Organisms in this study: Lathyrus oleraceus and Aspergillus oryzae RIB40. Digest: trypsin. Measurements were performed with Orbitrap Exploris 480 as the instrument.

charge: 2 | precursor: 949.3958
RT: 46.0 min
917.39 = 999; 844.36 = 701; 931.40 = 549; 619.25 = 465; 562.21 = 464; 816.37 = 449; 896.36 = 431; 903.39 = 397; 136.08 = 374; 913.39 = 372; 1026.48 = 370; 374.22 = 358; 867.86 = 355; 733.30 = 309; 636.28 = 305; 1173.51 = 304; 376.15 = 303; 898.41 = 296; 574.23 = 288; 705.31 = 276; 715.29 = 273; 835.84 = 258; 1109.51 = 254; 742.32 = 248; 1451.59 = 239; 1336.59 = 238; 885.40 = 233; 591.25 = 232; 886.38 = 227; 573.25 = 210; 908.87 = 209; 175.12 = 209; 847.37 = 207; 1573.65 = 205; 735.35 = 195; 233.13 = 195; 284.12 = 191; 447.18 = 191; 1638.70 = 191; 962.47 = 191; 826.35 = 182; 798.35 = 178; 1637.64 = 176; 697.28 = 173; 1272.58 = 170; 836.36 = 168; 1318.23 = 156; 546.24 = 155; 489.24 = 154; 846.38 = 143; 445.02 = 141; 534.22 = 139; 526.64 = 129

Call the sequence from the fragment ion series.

The precursor m/z of 949.3958 at charge 2+ translates to a neutral mass of 1896.777 Da.

From the C-terminus, the y series, with water plus one proton (19.018) as its origin:
y1 175.12: +156.10 = R
y3 374.22: +199.10 = possibly A + Q
y4 489.24: +115.02 = D
y5 636.28: +147.04 = M(+15.99)
y6 735.35: +99.07 = V
y7 898.41: +163.06 = Y
y8 1026.48: +128.07 = Q
y9 1173.51: +147.03 = M(+15.99)
y11 1451.59: +278.08 = possibly D + Y, or M + M(+15.99)
y13 1637.64: +186.05 = possibly A + D, or E + G
Final y -> MH+: 260.14 = possibly F + L/I

Here is the b series, read from the N-terminus and starting from a proton (1.007):
b 376.15: +375.14 = an unresolved gap
b 447.18: +71.03 = A
b 562.21: +115.03 = D

Given the precursor mass, the b ion at 376.15 and the y ion at 1637.64 break bonds that are 115.00 apart: D
Given the precursor mass, the b ion at 562.21 and the y ion at 1173.51 break bonds that are 163.07 apart: Y

Combined: <gap 260.14>DADYM[Oxidation]QYVM[Oxidation]D<gap 199.10>R. These steps give only the mass of each gap.

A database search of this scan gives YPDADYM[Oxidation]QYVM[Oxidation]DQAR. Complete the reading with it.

YP accounts for the 260.14 gap (calc. 260.116).
QA accounts for the 199.10 gap (calc. 199.096).
The whole peptide comes to 1896.766 Da, against 1896.777 measured.

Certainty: probable, 90%
Peak identities:
175.12 y1 +R
374.22 y3 +QA
489.24 y4 +D
636.28 y5 +M[Oxidation]
735.35 y6 +V
898.41 y7 +Y
1026.48 y8 +Q
1173.51 y9 +M[Oxidation]
1451.59 y11 +DY
1637.64 y13 +DA
867.86 y14^2 +P
376.15 b3 +YPD
447.18 b4 +A
562.21 b5 +D
619.25 y5-17
962.47 y8-64
1109.51 y9-64
1272.58 y10-64
1573.65 y13-64
233.13 a2
534.22 a5
917.39 prec-64^2
284.12 internal PDA
136.08 immonium Y